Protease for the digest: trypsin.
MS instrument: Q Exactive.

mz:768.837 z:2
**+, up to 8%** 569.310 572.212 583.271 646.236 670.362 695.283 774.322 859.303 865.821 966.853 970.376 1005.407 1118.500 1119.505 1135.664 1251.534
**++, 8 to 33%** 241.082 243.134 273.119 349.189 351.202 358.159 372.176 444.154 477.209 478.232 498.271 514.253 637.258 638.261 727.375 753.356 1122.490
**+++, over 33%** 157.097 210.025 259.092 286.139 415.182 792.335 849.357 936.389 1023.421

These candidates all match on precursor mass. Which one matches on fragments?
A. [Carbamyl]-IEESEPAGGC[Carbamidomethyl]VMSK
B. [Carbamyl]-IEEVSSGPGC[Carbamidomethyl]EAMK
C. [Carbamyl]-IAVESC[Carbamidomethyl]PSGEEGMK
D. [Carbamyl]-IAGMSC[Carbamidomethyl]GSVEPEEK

Option B, [Carbamyl]-IEEVSSGPGC[Carbamidomethyl]EAMK.

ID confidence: probable, 90%
Fragment assignments:
415.182 b3
286.139 b2
259.092 internal EE
1023.421 y10
157.097 b1
849.357 y8
792.335 y7
936.389 y9
514.253 b4
241.082 internal EE-18
1122.490 y11
478.232 y4
349.189 y3
638.261 y5
444.154 internal PGC[Carbamidomethyl]E
358.159 internal EEV
774.322 y7-18
1005.407 y10-18
1251.534 y12
695.283 y6
646.236 internal PGC[Carbamidomethyl]EAM
583.271 b5-18